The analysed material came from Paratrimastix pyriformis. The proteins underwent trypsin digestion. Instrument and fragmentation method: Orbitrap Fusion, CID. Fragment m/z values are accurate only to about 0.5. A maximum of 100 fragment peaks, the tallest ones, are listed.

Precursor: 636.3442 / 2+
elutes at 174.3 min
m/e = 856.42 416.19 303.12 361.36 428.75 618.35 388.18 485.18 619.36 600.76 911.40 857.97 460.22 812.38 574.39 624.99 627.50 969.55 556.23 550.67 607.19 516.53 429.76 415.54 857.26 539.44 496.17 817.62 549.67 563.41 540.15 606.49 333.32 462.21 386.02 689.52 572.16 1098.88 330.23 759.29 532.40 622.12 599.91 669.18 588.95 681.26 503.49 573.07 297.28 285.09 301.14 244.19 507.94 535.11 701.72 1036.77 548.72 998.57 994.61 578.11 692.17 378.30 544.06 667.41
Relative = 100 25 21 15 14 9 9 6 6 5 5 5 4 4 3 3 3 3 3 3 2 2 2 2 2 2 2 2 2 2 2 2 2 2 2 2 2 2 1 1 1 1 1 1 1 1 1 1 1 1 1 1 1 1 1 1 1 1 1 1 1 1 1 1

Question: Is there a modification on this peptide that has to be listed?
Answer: Yes. To report: acetylation on the N-terminus.

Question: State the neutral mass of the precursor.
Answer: Neutral mass = 2 × (m/z − 1.00728) = 1270.674 Da.

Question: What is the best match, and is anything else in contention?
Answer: [Acetyl]-MEIPWIVSVR (confident)

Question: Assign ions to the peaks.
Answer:
y3 361.36
y4 460.22
y7 856.42
y7(2+) 428.75
y8 969.55
b2 303.12
b3 416.19
b6 812.38
b7 911.40
y5-NH3 556.23
b4-NH3 496.17
a3 388.18
a4 485.18
p-H2O(2+) 627.50
y7 13C 857.26

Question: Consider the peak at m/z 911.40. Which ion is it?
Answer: The ion observed at m/z 911.40 is b7. It represents the first 7 residues (MEIPWIV), charge 1+.

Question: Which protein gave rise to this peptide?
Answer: V-type proton ATPase subunit C (PAPYR_2569, A0ABQ8USQ3), residues 1 to 10.

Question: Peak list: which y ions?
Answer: y3, y4, y7 and y8.